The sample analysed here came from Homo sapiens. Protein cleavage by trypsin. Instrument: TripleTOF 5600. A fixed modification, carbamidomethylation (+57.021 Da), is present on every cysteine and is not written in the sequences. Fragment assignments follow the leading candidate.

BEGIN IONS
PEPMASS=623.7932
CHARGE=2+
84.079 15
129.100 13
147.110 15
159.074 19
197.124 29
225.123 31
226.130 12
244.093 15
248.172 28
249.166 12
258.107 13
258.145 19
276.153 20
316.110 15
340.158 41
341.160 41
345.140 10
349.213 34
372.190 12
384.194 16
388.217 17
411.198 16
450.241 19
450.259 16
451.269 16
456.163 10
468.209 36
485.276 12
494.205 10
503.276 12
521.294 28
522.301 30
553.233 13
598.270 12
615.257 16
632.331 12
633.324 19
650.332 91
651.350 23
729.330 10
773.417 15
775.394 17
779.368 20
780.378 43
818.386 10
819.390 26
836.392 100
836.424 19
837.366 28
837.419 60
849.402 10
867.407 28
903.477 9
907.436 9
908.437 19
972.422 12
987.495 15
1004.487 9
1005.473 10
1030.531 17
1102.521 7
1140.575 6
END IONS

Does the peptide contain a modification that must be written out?
Yes, this peptide has cyclisation to pyroglutamate on the N-terminus.

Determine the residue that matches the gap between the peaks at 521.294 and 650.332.
Spacing 129.038 -> glutamate (E), residue mass 129.043.

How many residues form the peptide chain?
12 amino acid residues.

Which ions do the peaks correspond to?
147.110 y1; 225.123 b2; 244.093 DAG internal; 258.107 AGE internal; 349.213 y3; 450.259 y4; 468.209 b5; 503.276 y5-H2O; 521.294 y5; 632.331 y6-H2O; 650.332 y6; 779.368 y7; 818.386 y8-H2O; 836.392 y8; 907.436 y9

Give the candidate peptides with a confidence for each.
* [Gln->pyro-Glu]-QLDAGEEATTTK 99%

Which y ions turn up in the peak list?
y1, y3, y4, y5, y6, y7, y8 and y9.

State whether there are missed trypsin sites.
Zero.

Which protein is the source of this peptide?
Prolyl 4-hydroxylase subunit alpha-2 (P4HA2, O15460), residues 195 to 206.

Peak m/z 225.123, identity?
The peak at m/z 225.123 is the ion b2, which here means the first 2 residues (QL), charge 1+.